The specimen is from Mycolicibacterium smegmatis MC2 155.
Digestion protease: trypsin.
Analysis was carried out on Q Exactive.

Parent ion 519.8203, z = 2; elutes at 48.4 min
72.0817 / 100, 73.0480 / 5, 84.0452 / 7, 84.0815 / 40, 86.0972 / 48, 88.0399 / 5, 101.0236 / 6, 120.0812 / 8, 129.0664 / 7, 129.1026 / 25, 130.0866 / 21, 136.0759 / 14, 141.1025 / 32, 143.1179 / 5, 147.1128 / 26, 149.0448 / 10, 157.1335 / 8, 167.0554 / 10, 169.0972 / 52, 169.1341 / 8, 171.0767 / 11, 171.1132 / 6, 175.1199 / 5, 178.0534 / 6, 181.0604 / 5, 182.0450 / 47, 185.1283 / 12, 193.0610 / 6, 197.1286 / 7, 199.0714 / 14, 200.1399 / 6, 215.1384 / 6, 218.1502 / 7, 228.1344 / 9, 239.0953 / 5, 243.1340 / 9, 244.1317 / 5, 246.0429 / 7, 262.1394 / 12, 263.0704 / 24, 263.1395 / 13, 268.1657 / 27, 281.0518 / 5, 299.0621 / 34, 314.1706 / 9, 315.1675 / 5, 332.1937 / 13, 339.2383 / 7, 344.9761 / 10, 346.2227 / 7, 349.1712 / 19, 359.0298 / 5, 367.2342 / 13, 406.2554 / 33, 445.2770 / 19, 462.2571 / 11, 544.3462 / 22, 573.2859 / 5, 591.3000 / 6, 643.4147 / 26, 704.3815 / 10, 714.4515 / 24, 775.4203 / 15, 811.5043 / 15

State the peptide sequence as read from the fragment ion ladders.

Precursor (2+) at m/z 519.8203: neutral mass 1037.626 Da.

The y-ion series, read from the C-terminus, with a start of 19.018 (water plus a proton):
y1 147.1128: +128.0950 = K
y2 218.1502: +71.0374 = A
y3 332.1937: +114.0435 = N
y4 445.2770: +113.0833 = L/I
y5 544.3462: +99.0692 = V
y6 643.4147: +99.0685 = V
y7 714.4515: +71.0368 = A
y8 811.5043: +97.0528 = P
From the last y ion up to MH+: 227.13 = a gap consistent with A + R, or L/I + N, or Q + V

Reading the b ions from the N-terminus, with a proton (1.007) as the start:
b? 129.0664: +128.0591 = a gap consistent with Q, or A + G
b? 228.1344: +99.0680 = V

That gives <gap 128.0591>VPAVVLNAK; these steps do not settle the rest. L stands for leucine or isoleucine, which have the same mass.

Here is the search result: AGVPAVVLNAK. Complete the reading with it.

The gap of 128.0591 is AG, calculated 128.059.
Total: 1037.623 Da calculated, 1037.626 Da from the precursor.

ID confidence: very strong
What each peak is:
y1 +K 147.1128
y2 +A 218.1502
y3 +N 332.1937
y4 +L 445.2770
y5 +V 544.3462
y6 +V 643.4147
y7 +A 714.4515
y8 +P 811.5043
y8^2 406.2554
b2 +AG 129.0664
b3 +V 228.1344
y1-18 129.1026
y1-17 130.0866
y3-17 315.1675
a3 200.1399
int. VPA 268.1657
int. VPAV 367.2342
V immonium 72.0817
K-17 immonium 84.0815
L/I immonium 86.0972
Likely co-fragmented peptide: DM(+15.99)ALELSDK/2 at m/z 519.25, with y2 262.1394, b2 263.0704, y3 349.1712, y4 462.2571, y5 591.3000, y6 704.3815, y7 775.4203